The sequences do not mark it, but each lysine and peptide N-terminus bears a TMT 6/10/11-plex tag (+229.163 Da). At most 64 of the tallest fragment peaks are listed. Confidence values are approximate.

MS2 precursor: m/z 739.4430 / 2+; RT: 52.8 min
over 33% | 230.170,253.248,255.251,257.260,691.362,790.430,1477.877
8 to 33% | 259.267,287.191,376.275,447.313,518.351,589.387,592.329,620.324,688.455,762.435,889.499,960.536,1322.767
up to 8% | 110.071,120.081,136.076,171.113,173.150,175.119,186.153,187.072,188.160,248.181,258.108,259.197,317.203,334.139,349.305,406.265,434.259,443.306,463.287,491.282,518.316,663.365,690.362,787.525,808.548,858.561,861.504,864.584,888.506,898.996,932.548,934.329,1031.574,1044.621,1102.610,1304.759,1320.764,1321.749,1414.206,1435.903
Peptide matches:
  GFGEAVVAAAK, probability 99%
Theoretical neutral mass: 1476.8706 Da; Cleavages seen: 10 of 10; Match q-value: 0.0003; From protein: Cytosol aminopeptidase domain-containing protein (KIW84_040262, A0A9D4X719); Protein positions: 167-177; Neutral mass: 1476.871 Da; Order not shown by the fragments: none
Fragment assignments: 120.081 = Imm-F | 230.170 = tag ion | 258.108 = int GEA | 259.197 = a1 | 287.191 = b1 | 334.139 = int FGE | 376.275 = y1 | 406.265 = a2 | 434.259 = b2 | 447.313 = y2 | 463.287 = a3 | 491.282 = b3 | 518.351 = y3 | 589.387 = y4 | 592.329 = a4 | 620.324 = b4 | 663.365 = a5 | 688.455 = y5 | 691.362 = b5 | 762.435 = a6 | 787.525 = y6 | 790.430 = b6 | 858.561 = y7 | 861.504 = a7 | 889.499 = b7 | 960.536 = b8 | 1031.574 = b9 | 1044.621 = y9 | 1102.610 = b10 | 1477.877 = precursor

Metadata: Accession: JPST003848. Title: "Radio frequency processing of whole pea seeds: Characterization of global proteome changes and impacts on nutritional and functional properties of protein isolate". The sample was sourced from Lathyrus oleraceus subsp. oleraceus. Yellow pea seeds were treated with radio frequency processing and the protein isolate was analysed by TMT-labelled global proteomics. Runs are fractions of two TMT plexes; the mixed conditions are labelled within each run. Sample details: material: seed protein isolate. Cleavage enzyme: trypsin. The measurements were made on Q Exactive.